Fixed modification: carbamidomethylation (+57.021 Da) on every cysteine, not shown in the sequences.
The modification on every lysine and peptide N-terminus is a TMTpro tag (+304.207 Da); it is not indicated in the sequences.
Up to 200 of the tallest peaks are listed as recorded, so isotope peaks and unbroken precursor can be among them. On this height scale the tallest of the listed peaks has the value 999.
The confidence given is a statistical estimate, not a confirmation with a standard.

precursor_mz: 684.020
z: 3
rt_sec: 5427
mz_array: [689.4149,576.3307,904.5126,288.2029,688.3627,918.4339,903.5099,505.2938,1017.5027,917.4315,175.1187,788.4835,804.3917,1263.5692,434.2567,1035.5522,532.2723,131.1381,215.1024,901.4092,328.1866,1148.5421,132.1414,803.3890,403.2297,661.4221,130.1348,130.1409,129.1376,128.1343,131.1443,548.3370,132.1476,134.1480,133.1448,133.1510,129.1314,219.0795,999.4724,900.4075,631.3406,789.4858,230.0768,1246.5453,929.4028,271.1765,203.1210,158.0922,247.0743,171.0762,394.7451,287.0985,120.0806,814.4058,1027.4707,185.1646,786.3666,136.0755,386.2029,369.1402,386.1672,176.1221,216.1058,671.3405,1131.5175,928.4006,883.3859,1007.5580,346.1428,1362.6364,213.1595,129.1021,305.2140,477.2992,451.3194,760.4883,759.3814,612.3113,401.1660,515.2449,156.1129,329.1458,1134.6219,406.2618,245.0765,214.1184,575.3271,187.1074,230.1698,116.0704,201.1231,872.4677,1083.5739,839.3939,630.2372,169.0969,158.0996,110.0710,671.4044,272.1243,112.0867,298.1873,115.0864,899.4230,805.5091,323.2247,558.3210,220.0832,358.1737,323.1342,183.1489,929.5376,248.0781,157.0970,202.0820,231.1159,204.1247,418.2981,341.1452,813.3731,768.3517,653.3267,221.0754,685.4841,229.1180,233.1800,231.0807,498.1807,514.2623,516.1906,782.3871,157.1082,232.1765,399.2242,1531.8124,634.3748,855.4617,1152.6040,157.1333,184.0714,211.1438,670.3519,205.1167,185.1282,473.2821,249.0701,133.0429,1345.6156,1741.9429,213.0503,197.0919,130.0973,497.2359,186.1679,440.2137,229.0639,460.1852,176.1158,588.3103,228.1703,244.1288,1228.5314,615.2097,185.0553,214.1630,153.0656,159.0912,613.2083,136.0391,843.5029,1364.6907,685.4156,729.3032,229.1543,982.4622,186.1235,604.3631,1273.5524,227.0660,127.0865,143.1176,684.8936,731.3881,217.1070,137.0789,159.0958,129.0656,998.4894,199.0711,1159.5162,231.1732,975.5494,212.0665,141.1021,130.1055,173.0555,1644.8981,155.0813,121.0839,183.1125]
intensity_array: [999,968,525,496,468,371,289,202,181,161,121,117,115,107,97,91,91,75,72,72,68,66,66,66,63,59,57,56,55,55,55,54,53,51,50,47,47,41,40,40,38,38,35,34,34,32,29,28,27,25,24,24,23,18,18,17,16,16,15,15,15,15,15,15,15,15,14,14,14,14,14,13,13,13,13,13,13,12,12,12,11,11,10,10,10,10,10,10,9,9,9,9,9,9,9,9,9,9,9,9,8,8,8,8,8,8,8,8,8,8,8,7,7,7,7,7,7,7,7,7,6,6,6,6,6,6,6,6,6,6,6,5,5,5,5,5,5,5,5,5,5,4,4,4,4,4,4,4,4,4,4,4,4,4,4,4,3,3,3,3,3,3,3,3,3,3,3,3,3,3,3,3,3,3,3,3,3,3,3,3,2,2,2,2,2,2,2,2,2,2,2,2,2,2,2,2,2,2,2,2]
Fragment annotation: y1 (175.1187), y2 (288.2029), y3 (403.2297), y4 (532.2723), y5 (631.3406), y6 (688.3627), y7 (803.3890), y8 (917.4315), b1 (434.2567), b2 (505.2938), b3 (576.3307), b4 (689.4149), b5 (788.4835), b6 (903.5099), y1-H2O (157.1082), y1-NH3 (158.0922), y2-NH3 (271.1765), y3-NH3 (386.2029), y4-H2O (514.2623), y4-NH3 (515.2449), y6-H2O (670.3519), y6-NH3 (671.3405), y7-NH3 (786.3666), y8-H2O (899.4230), y8-NH3 (900.4075), y9-H2O (998.4894), y9-NH3 (999.4724), b3-H2O (558.3210), b4-H2O (671.4044), a1 (406.2618), a2 (477.2992), a3 (548.3370), a4 (661.4221), a5 (760.4883), int(GV-CO) (129.1021), int(GV) (157.0970), int(AL-CO) (157.1333), int(DG) (173.0555), int(AL) (185.1282), int(LV-CO) (185.1646), int(VN-CO) (186.1235), int(VD-CO) (187.1074), int(VE-CO) (201.1231), int(ND-CO) (202.0820), int(MV-CO) (203.1210), int(LV) (213.1595), int(VN) (214.1184), int(VD) (215.1024), int(DM-CO) (219.0795), int(ED-H2O) (227.0660), int(VE) (229.1180), int(ND) (230.0768), int(MV) (231.1159), int(ED) (245.0765), int(DM) (247.0743), int(DGV) (272.1243), int(NDG) (287.0985), int(LVD) (328.1866), int(VND) (329.1458), int(VDM) (346.1428), int(VNDG) (386.1672), int(ALVD) (399.2242), int(DGVE) (401.1660), int(DMVN) (460.1852), imm R-NH3 (112.0867), whole tag (305.2140), reporter ion (128.1343), reporter ion (129.1314), reporter ion (129.1376), reporter ion (130.1348), reporter ion (130.1409), reporter ion (131.1381), reporter ion (131.1443), reporter ion (132.1414), reporter ion (132.1476), reporter ion (133.1448), reporter ion (133.1510), reporter ion (134.1480), y1-NH3 isotope (159.0958), y1 isotope (176.1221), int(LV-CO) isotope (186.1679), int(MV-CO) isotope (204.1247), int(LV) isotope (214.1630), int(VD) isotope (216.1058), int(VD) 2nd isotope (217.1070), int(DM-CO) isotope (220.0832), int(ND) isotope (231.0807), int(DM) isotope (248.0781), b5 isotope (789.4858)
Match: EAALVDMVNDGVEDLR (prob. 99%)
Modifications: only the fixed ones | Chemical formula: C80[13C]7H145N21[15N]2O31S | Calculated monoisotopic mass: 2049.0373 Da | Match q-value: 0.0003 | Order not shown by the fragments: M7-V8

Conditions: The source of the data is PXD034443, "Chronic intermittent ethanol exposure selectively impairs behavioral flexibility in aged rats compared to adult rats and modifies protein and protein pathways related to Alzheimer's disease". Derived from Rattus norvegicus. Sample conditions: material: hippocampus; time: aged (70 weeks old at start); tmt mix: ethanol gavage and water gavage rats; fraction: 12. The proteins had been digested by trypsin. Measured on Q Exactive HF.